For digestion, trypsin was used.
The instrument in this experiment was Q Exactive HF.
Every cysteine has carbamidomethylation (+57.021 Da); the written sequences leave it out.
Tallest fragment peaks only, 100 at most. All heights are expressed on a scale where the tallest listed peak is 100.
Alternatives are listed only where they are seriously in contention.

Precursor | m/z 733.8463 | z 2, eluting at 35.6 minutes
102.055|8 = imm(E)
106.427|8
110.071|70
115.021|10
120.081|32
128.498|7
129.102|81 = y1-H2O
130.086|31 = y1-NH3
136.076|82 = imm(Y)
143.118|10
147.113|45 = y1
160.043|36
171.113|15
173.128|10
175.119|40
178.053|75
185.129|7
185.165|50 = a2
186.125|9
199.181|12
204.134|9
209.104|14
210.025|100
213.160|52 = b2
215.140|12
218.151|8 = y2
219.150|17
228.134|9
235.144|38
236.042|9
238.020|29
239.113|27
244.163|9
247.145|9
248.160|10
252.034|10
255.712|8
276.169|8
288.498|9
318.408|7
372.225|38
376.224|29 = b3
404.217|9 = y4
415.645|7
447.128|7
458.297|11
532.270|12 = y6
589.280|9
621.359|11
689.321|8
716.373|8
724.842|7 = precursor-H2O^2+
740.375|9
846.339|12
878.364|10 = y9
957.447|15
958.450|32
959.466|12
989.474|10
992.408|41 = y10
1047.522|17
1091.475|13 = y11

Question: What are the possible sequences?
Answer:
  LVYVNCGEGADAAK, very strong, 99%

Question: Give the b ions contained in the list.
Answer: b2 and b3.

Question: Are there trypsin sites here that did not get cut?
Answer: Zero missed sites.

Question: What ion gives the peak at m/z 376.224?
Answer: The peak at m/z 376.224 comes from b3, that is, the first 3 residues (LVY), charge 1+.